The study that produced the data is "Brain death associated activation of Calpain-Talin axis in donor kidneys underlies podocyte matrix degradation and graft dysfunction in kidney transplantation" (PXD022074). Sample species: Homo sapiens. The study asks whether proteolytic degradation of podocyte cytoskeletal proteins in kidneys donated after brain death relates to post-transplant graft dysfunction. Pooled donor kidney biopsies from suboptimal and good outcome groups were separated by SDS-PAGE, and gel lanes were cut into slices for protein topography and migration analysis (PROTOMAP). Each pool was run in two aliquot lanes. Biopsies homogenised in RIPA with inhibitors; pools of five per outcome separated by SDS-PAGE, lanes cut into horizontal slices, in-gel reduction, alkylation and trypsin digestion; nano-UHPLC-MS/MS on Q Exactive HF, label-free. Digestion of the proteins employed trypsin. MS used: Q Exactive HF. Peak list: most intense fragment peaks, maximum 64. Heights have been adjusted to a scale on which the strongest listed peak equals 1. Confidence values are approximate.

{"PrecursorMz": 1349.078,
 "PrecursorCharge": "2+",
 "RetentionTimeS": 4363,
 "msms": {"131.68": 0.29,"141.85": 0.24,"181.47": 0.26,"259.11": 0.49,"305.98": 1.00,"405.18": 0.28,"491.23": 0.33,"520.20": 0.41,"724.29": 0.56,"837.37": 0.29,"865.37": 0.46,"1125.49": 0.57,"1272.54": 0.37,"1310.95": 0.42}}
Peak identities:
259.11  b2-H2O
405.18  b3
491.23  y4
520.20  b4
724.29  b6
837.37  b7
865.37  y8
1125.49  y10
1272.54  y11
First choice: (+42.01)-YAQDFGLVEEAC(+57.02)FPYTGTDSPC(+57.02)K
Estimated probability: 40%
Could also be: something unlisted (prob. 60%)